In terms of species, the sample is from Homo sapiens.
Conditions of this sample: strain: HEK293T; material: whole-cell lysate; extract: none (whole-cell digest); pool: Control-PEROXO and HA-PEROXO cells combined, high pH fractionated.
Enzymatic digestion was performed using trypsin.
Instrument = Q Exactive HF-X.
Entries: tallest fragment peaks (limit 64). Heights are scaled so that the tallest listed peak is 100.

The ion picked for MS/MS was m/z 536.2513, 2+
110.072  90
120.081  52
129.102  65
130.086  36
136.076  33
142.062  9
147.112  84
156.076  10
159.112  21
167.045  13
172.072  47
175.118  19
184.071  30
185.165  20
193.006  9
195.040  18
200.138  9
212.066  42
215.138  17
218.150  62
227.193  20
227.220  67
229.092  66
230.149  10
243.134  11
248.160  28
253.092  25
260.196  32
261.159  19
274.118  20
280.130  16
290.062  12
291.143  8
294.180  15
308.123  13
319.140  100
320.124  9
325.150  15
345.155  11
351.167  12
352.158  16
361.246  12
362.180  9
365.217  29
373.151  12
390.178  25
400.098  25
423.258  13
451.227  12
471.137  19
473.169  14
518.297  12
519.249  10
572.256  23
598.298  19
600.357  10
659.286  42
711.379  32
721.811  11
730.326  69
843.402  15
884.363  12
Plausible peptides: {"NNLASC(mmts)YLK": "99%"}
Chemical formula: C45H74N12O14S2
Precursor mass error: -0.8 ppm
Intensity explained: 35%
Bonds covered: 7 of 8
Measured neutral mass: 1070.488 Da
Order not fixed by the main ion series: none
Ions assigned: 129.102 is y1-H2O | 130.086 is y1-NH3 | 136.076 is imm(Y) | 147.112 is y1 | 212.066 is b2-NH3 | 229.092 is b2 | 260.196 is y2 | 325.150 is b3-NH3 | 400.098 is internal SC(mmts)Y | 423.258 is y3 | 471.137 is internal ASC(mmts)Y | 572.256 is y4 | 659.286 is y5 | 730.326 is y6 | 843.402 is y7